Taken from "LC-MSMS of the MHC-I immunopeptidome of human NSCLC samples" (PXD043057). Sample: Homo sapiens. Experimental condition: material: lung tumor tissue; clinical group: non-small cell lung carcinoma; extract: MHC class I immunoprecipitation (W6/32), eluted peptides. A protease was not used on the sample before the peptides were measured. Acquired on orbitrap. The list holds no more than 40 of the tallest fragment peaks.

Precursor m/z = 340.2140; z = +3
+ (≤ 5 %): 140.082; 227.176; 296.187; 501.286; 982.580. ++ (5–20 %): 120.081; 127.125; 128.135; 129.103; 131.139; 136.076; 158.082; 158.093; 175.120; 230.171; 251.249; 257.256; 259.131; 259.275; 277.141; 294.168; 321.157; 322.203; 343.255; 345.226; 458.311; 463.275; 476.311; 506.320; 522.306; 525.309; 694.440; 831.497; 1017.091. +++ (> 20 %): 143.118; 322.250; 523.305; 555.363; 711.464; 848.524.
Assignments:
y1 +R 175.120
y3 +LG 345.226
y4 +L 458.311
y5 +P 555.363
y6 +R 711.464
y7 +H 848.524
y1-NH3 158.093
y6-NH3 694.440
y7-NH3 831.497
a2 143.118
internal-LL 227.176
internal-HR 294.168
Assignment: GLHRPLLGR, confident
Modifications: none
Chemical formula: C45H79N17O10
Calculated monoisotopic mass: 1017.6196 Da
Precursor error: +0.6 ppm
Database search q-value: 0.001
Precursor neutral mass: 1017.620 Da
Stretches of unproven order: G1-L2, L7-G8